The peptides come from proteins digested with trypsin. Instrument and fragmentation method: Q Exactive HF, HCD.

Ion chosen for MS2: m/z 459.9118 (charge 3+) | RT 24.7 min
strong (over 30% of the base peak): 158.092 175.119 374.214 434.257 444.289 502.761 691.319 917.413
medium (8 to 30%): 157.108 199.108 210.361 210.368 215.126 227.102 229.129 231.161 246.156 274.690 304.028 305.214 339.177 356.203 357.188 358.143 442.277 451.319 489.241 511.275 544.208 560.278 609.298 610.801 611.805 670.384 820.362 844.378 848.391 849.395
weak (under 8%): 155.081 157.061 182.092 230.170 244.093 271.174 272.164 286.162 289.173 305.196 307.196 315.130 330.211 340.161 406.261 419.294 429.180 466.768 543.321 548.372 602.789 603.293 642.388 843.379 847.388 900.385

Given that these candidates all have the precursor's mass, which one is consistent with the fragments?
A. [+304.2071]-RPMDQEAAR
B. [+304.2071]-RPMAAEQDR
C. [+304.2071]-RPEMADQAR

Answer: C
b and y ions matched in the spectrum: 5 for A, 4 for B and 10 for C.

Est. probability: 99%
Peaks accounted for:
| m/z | ion |
|---|---|
| 374.214 | y3 |
| 175.119 | y1 |
| 917.413 | y8 |
| 502.761 | b6²⁺ |
| 158.092 | y1-NH3 |
| 691.319 | y6 |
| 227.102 | int PE |
| 560.278 | y5 |
| 199.108 | int PE-CO |
| 305.214 | intact tag |
| 229.129 | y2-NH3 |
| 670.384 | b3-NH3 |
| 544.208 | int PEMAD |
| 489.241 | y4 |
| 820.362 | y7 |
| 246.156 | y2 |
| 358.143 | int PEM |
| 231.161 | b1²⁺ |
| 356.203 | y3-H2O |
| 357.188 | y3-NH3 |
| 157.108 | y1-H2O |
| 315.130 | int ADQ |
| 244.093 | int DQ |
| 271.174 | b2-NH3²⁺ |
| 900.385 | y8-NH3 |
| 429.180 | int PEMA |